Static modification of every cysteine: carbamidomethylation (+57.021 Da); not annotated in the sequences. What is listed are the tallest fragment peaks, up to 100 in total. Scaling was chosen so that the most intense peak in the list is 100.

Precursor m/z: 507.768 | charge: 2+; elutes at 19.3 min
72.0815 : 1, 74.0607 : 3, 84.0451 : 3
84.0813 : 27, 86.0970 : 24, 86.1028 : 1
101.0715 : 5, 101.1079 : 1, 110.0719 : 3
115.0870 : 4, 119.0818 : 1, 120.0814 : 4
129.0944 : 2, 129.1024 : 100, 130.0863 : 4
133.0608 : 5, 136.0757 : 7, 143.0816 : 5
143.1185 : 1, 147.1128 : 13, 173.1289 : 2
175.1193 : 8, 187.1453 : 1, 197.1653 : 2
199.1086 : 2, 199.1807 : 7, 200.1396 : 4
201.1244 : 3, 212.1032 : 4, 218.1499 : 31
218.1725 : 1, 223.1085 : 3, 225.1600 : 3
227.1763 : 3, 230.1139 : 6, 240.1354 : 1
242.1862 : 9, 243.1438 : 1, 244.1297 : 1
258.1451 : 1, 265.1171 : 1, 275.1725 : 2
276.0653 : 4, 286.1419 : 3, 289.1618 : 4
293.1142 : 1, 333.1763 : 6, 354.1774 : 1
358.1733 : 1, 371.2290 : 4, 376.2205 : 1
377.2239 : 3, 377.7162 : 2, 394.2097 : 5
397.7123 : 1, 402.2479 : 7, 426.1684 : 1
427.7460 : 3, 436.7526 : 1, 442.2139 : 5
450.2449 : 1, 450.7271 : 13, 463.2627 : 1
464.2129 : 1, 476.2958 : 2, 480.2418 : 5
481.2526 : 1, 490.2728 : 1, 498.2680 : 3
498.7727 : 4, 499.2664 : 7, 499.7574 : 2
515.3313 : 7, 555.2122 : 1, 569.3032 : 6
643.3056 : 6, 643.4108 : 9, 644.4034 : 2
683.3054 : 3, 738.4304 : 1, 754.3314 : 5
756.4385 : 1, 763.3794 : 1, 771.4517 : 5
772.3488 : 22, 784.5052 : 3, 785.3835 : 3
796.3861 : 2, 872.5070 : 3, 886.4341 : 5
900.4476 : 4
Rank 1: KTDFFTGAK (confidence 90%)
Modified residues: none; Elemental formula: C47H71N11O14; Monoisotopic mass: 1013.5182 Da; Cleavages seen: 6 of 8; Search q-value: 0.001; Protein: Nuclear migration protein nudC (PSYICH_LOCUS6751, A0A9P0CSQ3); Protein's organism: Psylliodes chrysocephalus; Precursor neutral mass: 1013.521 Da; Order taken from the database: D3-F5
Identified fragments: 147.1128 y1, 218.1499 y2, 275.1725 y3, 376.2205 y4, 785.3835 y7, 886.4341 y8, 129.1024 y1-H2O, 130.0863 y1-NH3, 200.1396 y2-H2O, 201.1244 y2-NH3, 258.1451 y3-NH3, 101.1079 a1, 74.0607 imm. T, 84.0813 imm. K-NH3, 120.0814 imm. F
Another precursor seems to contribute: LKEYFDAK, 2+, precursor 507.27. Ions: 242.1862 b2, 333.1763 y3, 371.2290 b3, 643.3056 y5, 772.3488 y6, 796.3861 b6, 900.4476 y7

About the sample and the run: Species of origin: Psylliodes chrysocephalus. Whole bodies of four females pooled, urea/thiourea extraction, chloroform/methanol precipitation, trypsin digestion in RapiGest, C18 StageTip cleanup; nano-LC reversed phase on Q Exactive HF, data-dependent top-10 HCD, label-free quantification in MaxQuant. The sample: material: whole body, adult females (pool of 4). The protease used was trypsin. MS2 fragmentation method: HCD.